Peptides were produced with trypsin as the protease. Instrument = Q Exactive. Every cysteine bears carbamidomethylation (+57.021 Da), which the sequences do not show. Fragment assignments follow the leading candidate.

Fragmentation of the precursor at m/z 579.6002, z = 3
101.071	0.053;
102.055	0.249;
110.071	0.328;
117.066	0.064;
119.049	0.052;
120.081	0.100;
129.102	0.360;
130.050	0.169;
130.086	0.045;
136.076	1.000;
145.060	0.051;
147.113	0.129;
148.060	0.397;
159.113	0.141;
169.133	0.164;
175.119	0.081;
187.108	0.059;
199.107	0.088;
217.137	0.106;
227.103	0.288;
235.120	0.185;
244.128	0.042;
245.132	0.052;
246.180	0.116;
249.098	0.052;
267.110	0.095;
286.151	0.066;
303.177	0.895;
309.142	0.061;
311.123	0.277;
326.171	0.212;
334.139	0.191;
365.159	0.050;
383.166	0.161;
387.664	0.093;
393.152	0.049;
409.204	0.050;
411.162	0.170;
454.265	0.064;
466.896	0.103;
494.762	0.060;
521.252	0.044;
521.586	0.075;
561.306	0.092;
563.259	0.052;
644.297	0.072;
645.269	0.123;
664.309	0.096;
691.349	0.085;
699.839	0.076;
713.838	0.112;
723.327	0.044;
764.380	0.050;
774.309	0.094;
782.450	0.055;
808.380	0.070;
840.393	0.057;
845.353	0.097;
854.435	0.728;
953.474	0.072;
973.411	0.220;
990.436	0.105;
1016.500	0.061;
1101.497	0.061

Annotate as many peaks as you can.
101.071 (imm(Q)), 102.055 (imm(E)), 110.071 (imm(H)), 117.066 (a2), 130.050 (y1-H2O), 136.076 (imm(Y)), 145.060 (b2), 148.060 (y1), 311.123 (y2), 326.171 (internal-PEV), 383.166 (a4), 387.664 (b7++), 393.152 (b4-H2O), 411.162 (b4), 454.265 (internal-KPEV), 563.259 (internal-PHEAQ), 645.269 (b6), 664.309 (b12++), 691.349 (internal-PHEAQK), 713.838 (b13++), 764.380 (y6), 774.309 (b7), 840.393 (y14++), 845.353 (b8), 973.411 (b9), 1101.497 (b10)

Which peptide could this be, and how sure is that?
GSEHPHEAQKPEVYE (0.99)

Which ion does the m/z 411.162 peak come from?
That's b4 at m/z 411.162, in other words the first 4 residues (GSEH), charge 1+.

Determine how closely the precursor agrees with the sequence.
That is an error of -0.8 ppm, since the calculated m/z is 579.6007.

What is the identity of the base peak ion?
m/z: 136.076 | Ion: imm(Y) | Description: the immonium ion of tyrosine